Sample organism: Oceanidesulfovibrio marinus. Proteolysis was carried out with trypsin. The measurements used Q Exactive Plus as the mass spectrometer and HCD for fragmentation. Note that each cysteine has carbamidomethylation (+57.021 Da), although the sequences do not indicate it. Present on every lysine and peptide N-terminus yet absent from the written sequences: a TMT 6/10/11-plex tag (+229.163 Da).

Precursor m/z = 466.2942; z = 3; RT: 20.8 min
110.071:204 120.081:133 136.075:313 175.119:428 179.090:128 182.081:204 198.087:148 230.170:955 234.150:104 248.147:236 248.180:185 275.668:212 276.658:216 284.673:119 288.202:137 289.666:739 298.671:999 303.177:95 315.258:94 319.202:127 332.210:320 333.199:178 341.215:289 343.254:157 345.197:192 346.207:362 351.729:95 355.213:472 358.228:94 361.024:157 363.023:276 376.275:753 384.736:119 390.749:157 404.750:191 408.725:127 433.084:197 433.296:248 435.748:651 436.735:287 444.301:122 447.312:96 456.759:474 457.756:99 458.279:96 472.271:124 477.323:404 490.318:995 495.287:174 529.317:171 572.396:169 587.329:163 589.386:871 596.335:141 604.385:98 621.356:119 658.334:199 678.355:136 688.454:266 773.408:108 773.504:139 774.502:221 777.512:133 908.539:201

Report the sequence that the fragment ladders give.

Neutral mass 1395.861 Da (precursor m/z 466.2942, 3+).

The y ions, taken from the C-terminus, build up from water plus a proton (19.018):
y1 376.275: +357.257 = K(+229.16)
y2 433.296: +57.021 = G
y3 490.318: +57.022 = G
y4 589.386: +99.068 = V
y5 688.454: +99.068 = V
Taking the last y ion from MH+ leaves 708.41 = an unread stretch

Starting from a proton (1.007), the b series reads from the N-terminus:
b? 358.228: +357.221 = perhaps Q, or A + G, after taking off the terminal +229.16 (order unknown)
b? 495.287: +137.059 = H
b? 596.335: +101.048 = T

Joining the ladders at b 596.335 and y 688.454: 113.09 = L/I

Putting the steps together: <357.221>HTLVVGGK. This is not a full sequence. Mass does not tell L from I, so L stands for either.

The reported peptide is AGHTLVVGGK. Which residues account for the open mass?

The gap of 357.221 is [TMT6plex]-AG, calculated 357.222.
Total: 1395.860 Da calculated, 1395.861 Da from the precursor.

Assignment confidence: high
Fragment annotation:
  376.275 y1
  433.296 y2
  490.318 y3
  589.386 y4
  688.454 y5
  358.228 b2
  495.287 b3
  248.147 b3^2
  596.335 b4
  298.671 b4^2
  355.213 b5^2
  404.750 b6^2
  289.666 b4-H2O^2
  346.207 b5-H2O^2
  110.071 Imm-H
  230.170 whole tag